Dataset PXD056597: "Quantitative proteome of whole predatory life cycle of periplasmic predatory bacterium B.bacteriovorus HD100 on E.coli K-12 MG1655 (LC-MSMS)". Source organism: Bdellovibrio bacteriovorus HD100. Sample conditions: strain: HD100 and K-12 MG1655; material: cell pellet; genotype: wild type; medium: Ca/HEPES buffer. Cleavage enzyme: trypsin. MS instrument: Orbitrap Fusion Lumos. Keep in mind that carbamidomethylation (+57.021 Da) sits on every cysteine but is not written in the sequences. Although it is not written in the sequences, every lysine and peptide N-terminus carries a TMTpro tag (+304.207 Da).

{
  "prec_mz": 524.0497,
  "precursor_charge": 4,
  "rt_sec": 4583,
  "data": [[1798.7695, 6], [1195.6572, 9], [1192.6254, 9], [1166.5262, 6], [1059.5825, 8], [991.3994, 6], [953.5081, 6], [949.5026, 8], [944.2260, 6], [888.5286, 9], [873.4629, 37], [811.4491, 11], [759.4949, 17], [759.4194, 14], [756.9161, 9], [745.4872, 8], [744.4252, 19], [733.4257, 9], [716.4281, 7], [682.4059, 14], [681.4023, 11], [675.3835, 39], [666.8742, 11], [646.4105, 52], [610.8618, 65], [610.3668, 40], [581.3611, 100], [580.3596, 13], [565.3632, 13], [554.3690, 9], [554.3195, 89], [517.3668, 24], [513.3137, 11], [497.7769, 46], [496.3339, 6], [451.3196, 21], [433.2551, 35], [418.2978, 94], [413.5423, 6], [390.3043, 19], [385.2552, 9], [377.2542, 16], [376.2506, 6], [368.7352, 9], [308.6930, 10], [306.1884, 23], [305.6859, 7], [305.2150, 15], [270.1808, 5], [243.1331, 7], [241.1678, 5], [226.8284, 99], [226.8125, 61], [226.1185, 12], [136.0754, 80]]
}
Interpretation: LYYELLEEREK
Confidence: very high
Monoisotopic mass: 2092.1702 Da | Mass error: -0.2 ppm | Share of listed intensity explained: 56% | Bonds covered: 10 of 10 | Protein match: oxoglutarate dehydrogenase (succinyl-transferring) (sucA, Q6MJP2) | Residues: 790-800 | Organism: Bdellovibrio bacteriovorus | Observed mass: 2092.170 Da | Residues whose order the peaks leave open: none
Annotated peaks: [(581.3611, "b2+"), (418.2978, "b1+"), (554.3195, "y6++"), (136.0754, "Y immonium"), (610.8618, "y7++"), (497.7769, "y5++"), (675.3835, "y8++"), (873.4629, "b4+"), (433.2551, "y4++"), (451.3196, "y1+"), (744.4252, "b3+"), (390.3043, "a1+"), (305.2150, "intact tag"), (580.3596, "y2+"), (666.8742, "y8-NH3++"), (756.9161, "y9++"), (368.7352, "y3++"), (243.1331, "internal-EL"), (716.4281, "a3+")]
Probable co-eluting peptide: IVELEAPQLPR/3 at m/z 523.65, with y3+ 385.2552, y4+ 513.3137, b2+ 517.3668, y5+ 610.3668, b3+ 646.4105, y6+ 681.4023, b4+ 759.4949